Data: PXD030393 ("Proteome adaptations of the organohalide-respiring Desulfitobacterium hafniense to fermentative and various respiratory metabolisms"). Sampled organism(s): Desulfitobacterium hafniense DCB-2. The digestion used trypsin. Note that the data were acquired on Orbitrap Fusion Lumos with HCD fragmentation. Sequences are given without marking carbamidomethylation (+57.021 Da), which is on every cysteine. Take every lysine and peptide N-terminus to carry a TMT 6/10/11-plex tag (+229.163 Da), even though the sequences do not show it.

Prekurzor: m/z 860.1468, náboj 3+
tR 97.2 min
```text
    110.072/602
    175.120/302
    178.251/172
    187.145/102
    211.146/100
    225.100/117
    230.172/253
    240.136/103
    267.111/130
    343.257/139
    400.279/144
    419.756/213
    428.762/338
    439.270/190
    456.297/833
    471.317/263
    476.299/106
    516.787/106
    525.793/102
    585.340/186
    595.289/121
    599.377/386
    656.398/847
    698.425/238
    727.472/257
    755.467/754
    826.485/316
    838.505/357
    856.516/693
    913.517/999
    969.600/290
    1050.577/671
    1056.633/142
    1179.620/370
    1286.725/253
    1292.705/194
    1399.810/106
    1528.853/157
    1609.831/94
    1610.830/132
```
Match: LGAQGVTLSTELEHSQIEPLAR
Estimated confidence: 0.99
Mods: only the fixed ones
Calculated monoisotopic mass: 2577.3965 Da
Intensity explained: 90%
Source protein: Peptidase U32 (Dhaf_0229, B8G0M8)
Protein positions: 701-722
Protein's organism: Desulfitobacterium hafniense
Observed mass: 2577.419 Da
Order not shown by the fragments: T10-E11, P19-A21
Ion assignments:
175.120 → y1
456.297 → y4
585.340 → y5
698.425 → y6
826.485 → y7
913.517 → y8
1050.577 → y9
525.793 → y9²⁺
1179.620 → y10
1292.705 → y11
1609.831 → y14
343.257 → b1
400.279 → b2
471.317 → b3
599.377 → b4
656.398 → b5
755.467 → b6
856.516 → b7
969.600 → b8
1056.633 → b9
1286.725 → b11
1399.810 → b12
1528.853 → b13
439.270 → y4-NH3
516.787 → y9-H2O²⁺
838.505 → b7-H2O
727.472 → a6
211.146 → int. PL
225.100 → int. HS
267.111 → int. EH
110.072 → H immonium
230.172 → whole tag
1610.830 → y14 13C